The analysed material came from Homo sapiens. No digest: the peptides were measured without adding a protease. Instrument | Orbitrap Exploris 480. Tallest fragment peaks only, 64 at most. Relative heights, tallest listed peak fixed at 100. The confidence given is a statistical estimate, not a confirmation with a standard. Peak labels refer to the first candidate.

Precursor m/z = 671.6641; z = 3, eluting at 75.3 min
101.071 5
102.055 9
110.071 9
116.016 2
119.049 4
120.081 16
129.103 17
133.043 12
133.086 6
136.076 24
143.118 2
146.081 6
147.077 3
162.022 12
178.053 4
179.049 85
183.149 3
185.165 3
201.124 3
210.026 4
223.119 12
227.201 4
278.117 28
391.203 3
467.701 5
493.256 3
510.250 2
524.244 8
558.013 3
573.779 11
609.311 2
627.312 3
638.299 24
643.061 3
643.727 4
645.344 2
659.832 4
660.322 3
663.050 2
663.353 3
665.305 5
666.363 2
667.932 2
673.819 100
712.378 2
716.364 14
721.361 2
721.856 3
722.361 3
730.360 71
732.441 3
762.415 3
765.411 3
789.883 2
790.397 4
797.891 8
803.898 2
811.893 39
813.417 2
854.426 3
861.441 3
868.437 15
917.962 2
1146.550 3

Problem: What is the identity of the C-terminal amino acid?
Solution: Cysteine [C].

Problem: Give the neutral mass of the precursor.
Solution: First m/z − 1.00728, then × 3: 2011.970 Da.

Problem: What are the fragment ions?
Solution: 179.049 (y1 +C(cam)) | 278.117 (y2 +V) | 391.203 (y3 +L) | 493.256 (b4) | 467.701 (b8²⁺) | 524.244 (b9²⁺ +L) | 1146.550 (b10 +V) | 573.779 (b10²⁺) | 638.299 (b11²⁺ +E) | 673.819 (b12²⁺ +A) | 730.360 (b13²⁺ +L) | 811.893 (b14²⁺ +Y) | 868.437 (b15²⁺ +L) | 917.962 (b16²⁺ +V) | 665.305 (b12-NH3²⁺) | 721.361 (b13-H2O²⁺) | 101.071 (immonium Q) | 102.055 (immonium E) | 110.071 (immonium H) | 133.043 (immonium C(cam)) | 136.076 (immonium Y)

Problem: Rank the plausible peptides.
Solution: NQHLC(cam)GSHLVEALYLVC(cam) - 0.99

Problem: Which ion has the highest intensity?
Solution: For m/z 673.819, the assignment is b12²⁺: the first 12 residues (NQHLCGSHLVEA), charge 2+.